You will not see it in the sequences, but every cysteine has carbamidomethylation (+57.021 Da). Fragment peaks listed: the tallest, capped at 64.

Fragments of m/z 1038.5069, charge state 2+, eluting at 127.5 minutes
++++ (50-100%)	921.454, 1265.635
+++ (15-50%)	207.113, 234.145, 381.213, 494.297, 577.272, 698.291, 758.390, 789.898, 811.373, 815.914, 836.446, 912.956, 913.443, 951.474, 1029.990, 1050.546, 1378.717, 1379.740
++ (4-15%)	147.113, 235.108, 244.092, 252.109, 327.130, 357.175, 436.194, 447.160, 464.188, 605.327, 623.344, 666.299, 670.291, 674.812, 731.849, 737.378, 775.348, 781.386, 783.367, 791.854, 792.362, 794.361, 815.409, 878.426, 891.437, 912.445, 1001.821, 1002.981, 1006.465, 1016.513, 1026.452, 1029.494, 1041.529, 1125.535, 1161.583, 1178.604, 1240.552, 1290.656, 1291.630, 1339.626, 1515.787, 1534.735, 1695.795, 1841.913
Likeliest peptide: AYPDNHLSQVDVNELFSK, probability 99%
Chemical formula: C92H138N24O31
From protein: Pre-mRNA cleavage complex 2 protein Pcf11 (PCF11, O94913)
Measured neutral mass: 2074.999 Da
Residues whose order the peaks leave open: P3-D4
Peak annotations: y(1) = 147.113; y(2) = 234.145; y(3) = 381.213; y(4) = 494.297; y(5) = 623.344; y(6) = 737.378; y(7) = 836.446; y(8) = 951.474; y(9) = 1050.546; y(10) = 1178.604; y(11) = 1265.635; y(12) = 1378.717; y(13) = 1515.787; y(13)^2+ = 758.390; y(14)^2+ = 815.409; y(16) = 1841.913; y(16)^2+ = 921.454; y(17)^2+ = 1002.981; b(2) = 235.108; b(6) = 698.291; b(7) = 811.373; b(9) = 1026.452; b(10) = 1125.535; b(11) = 1240.552; b(12) = 1339.626; b(14)^2+ = 791.854; b(15) = 1695.795; y(5)-H2O = 605.327; y(10)-NH3 = 1161.583; y(16)-H2O^2+ = 912.445; y(16)-NH3^2+ = 912.956; b(7)-NH3 = 794.361; a(2) = 207.113; a(6) = 670.291; p-H2O^2+ = 1029.494; p-NH3^2+ = 1029.990; internal-NE = 244.092; internal-NH = 252.109; internal-PDN = 327.130; internal-NEL = 357.175; internal-PDNH = 464.188; internal-PDNHL = 577.272; y(14)^2+ M+1 = 815.914

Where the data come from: In terms of species, the sample is from Homo sapiens. The sample: strain: LoVo. Proteolysis was carried out with trypsin. Fragmentation was done with HCD.